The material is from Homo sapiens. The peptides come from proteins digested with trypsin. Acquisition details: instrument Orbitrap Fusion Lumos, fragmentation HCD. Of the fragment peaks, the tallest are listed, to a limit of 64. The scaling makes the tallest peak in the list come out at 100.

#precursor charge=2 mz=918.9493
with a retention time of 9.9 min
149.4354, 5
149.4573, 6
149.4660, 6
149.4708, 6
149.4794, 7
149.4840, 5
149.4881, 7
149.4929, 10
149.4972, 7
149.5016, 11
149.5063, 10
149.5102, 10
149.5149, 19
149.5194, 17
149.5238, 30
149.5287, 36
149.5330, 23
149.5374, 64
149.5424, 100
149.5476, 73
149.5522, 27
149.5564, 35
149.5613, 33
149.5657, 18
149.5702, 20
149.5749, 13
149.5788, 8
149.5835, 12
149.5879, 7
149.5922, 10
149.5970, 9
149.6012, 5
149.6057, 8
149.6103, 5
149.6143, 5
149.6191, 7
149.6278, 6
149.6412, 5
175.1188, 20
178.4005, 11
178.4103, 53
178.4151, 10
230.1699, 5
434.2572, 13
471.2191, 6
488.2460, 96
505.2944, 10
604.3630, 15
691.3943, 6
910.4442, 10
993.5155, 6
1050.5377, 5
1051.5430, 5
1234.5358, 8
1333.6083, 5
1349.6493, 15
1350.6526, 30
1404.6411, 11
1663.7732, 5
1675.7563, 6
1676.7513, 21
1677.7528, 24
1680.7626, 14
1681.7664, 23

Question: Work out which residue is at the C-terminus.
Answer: Arginine, i.e. R.

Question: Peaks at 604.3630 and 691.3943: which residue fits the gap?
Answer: With a residue mass of 87.0320, serine (S) matches the gap of 87.0313.

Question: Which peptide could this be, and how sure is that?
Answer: [+304.2071]-EAVSSSQGPSDPTDR (near certain, 99%)

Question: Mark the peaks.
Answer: y(1) = 175.1188; y(4) = 488.2460; b(1) = 434.2572; b(2) = 505.2944; b(3) = 604.3630; b(4) = 691.3943; b(7) = 993.5155; b(8) = 1050.5377; b(11) = 1349.6493; y(4)-NH3 = 471.2191; b(8) M+1 = 1051.5430

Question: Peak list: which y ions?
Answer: y1 and y4.

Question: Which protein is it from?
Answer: Protein PMS2CL (PMS2CL, Q68D20), residues 87 to 101.